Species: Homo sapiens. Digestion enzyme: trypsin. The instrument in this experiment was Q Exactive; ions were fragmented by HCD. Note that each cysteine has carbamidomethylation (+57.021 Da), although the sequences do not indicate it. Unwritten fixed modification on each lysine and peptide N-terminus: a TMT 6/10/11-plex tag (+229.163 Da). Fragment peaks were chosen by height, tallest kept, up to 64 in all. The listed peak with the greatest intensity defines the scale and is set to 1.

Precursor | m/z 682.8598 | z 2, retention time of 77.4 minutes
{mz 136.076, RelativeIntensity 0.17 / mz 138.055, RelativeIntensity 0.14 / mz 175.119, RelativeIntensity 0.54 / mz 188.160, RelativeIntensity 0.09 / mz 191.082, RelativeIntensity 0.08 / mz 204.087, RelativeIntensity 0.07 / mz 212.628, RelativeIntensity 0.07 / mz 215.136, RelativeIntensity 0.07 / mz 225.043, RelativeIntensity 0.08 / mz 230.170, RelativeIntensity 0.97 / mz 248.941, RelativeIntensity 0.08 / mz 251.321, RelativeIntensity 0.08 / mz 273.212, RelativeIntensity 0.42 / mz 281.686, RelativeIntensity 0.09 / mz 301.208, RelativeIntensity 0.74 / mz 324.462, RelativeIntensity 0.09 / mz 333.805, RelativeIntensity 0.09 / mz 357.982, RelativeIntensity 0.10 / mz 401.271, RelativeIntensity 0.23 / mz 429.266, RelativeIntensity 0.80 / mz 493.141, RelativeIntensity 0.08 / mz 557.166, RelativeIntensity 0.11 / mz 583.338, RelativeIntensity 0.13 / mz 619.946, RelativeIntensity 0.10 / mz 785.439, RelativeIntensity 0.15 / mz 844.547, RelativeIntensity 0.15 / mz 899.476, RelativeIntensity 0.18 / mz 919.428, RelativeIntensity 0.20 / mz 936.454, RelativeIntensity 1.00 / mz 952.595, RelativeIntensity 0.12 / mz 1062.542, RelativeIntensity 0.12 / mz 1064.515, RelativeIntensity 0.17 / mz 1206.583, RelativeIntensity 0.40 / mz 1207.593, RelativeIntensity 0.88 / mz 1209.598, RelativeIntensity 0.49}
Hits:
- AQPGTTNYQR (confident, 99%)
Modified residues: only the fixed ones
Chemical formula: C55[13C]4H94N17[15N]O19
Monoisotopic mass: 1363.7047 Da
Bond coverage: 7 of 9
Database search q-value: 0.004
Source protein: Mucin-16 (MUC16, Q8WXI7)
Residues whose order the peaks leave open: P3-G4
Fragment matches: 175.119: y1; 936.454: y8; 1064.515: y9; 301.208: b1; 429.266: b2; 583.338: b4; 785.439: b6; 899.476: b7; 1062.542: b8; 919.428: y8-17; 273.212: a1; 401.271: a2; 136.076: immonium Y; 230.170: whole tag